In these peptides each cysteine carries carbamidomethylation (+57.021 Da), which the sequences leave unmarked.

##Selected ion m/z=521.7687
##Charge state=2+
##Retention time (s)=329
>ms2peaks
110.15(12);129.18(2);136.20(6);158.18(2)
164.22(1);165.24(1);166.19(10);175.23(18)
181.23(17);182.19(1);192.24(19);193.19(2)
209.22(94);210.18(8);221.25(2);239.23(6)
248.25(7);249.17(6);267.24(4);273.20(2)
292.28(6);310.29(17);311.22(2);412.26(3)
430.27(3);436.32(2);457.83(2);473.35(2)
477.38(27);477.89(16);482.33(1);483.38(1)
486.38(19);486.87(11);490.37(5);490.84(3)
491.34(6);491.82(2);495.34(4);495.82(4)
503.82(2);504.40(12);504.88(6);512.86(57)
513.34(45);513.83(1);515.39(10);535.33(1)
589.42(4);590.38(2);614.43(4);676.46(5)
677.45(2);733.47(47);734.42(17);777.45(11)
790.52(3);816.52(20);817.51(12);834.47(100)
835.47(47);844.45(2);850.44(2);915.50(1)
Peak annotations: 110.15 [Imm-H], 175.23 [y1], 181.23 [a2], 209.22 [b2], 292.28 [b3-H2O], 310.29 [b3], 436.32 [b5-H2O], 473.35 [y4-NH3], 477.38 [y9-H2O^2], 486.38 [y9^2], 490.37 [y4], 512.86 [parent-H2O^2], 535.33 [b6-H2O], 589.42 [y5], 590.38 [y5+i], 676.46 [y6], 677.45 [y6+i], 733.47 [y7], 734.42 [y7+i], 816.52 [y8-H2O], 834.47 [y8], 835.47 [y8+i], 850.44 [b9-H2O]
Match: AHTGSVSLDR (0.99)
Cleavages seen: 7 of 9; Protein match: Uncharacterized protein (Nmar_1201, A9A5U2); Protein positions: 985-994; Organism: Nitrosopumilus maritimus; Precursor neutral mass: 1041.523 Da; Order not shown by the fragments: S7-D9

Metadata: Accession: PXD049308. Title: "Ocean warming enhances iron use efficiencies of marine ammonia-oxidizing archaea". Sample: Nitrosopumilus maritimus SCM1. Conditions of this sample: strain: SCM1; material: whole cells; medium: trace metal clean medium with 1 mM ammonia. The sample was digested using trypsin. The data come from Orbitrap Fusion. The fragment scans are low resolution (about ±0.5 m/z).